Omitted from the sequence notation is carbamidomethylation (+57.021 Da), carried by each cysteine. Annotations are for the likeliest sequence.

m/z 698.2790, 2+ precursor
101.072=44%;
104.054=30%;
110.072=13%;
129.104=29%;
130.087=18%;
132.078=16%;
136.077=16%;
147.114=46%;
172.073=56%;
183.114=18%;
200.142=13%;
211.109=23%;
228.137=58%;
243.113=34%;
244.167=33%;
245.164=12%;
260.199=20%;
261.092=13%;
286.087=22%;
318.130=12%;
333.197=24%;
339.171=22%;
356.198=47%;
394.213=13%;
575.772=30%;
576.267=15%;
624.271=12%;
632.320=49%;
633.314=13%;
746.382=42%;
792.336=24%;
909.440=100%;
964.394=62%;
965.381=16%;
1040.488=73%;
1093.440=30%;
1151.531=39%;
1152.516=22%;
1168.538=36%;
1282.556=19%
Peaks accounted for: 104.05 [Imm-M], 129.10 [y1-H2O], 130.09 [y1-NH3], 147.11 [y1], 172.07 [b2], 286.09 [b3-NH3], 333.20 [y2], 632.32 [y5], 792.34 [y6], 964.39 [y8], 1093.44 [y9]
Candidate: GNMEGDCPSDWK
Reliability: 99%
Other candidates: none found
PTMs: only the fixed ones | Elemental formula: C56H82N16O22S2 | Monoisotopic mass: 1394.5231 Da | Precursor error: +14.6 ppm | Explained intensity: 32% | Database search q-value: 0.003 | Protein match: Transferrin receptor protein 1 (TFRC, P02786) | Organism: Homo sapiens | Observed mass: 1394.543 Da | Peptide ends: one end was not made by the enzyme | Order not shown by the fragments: G1-N2, G5-D6, P8-D10

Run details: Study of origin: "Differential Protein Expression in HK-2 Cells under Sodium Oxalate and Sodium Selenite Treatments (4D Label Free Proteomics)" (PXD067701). The sample was sourced from Homo sapiens. Sample details: strain: HK-2; material: cells. Cleavage enzyme: trypsin. Fragment spectra were generated by HCD and measured on Q Exactive.